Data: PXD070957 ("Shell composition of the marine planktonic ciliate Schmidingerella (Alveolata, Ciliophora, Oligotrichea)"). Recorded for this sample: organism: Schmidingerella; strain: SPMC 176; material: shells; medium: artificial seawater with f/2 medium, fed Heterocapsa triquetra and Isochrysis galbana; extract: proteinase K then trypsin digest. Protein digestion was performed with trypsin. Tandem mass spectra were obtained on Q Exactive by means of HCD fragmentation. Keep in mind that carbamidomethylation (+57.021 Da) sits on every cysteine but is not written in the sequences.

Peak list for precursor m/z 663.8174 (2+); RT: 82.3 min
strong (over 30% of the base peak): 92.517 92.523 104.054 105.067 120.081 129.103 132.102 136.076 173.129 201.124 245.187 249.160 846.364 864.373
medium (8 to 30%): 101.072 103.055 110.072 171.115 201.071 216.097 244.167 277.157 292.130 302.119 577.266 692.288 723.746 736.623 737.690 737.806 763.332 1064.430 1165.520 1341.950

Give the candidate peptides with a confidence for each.
YLGDQDATMSIL
Probability: 0.99

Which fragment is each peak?
| m/z | ion |
|---|---|
| 101.07 | immonium Q |
| 104.05 | immonium M |
| 132.10 | y1 |
| 136.08 | immonium Y |
| 171.12 | internal LG |
| 173.13 | internal SI-CO |
| 201.12 | internal SI |
| 245.19 | y2 |
| 249.16 | a2 |
| 277.16 | b2 |
| 577.27 | b5 |
| 692.29 | b6 |
| 763.33 | b7 |
| 846.36 | b8-H2O |
| 864.37 | b8 |
| 1064.43 | b10-H2O |

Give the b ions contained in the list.
b2, b5, b6, b7 and b8.

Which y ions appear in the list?
y1 and y2.

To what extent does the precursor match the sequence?
The error is +2.2 ppm relative to the theoretical m/z of 663.8159.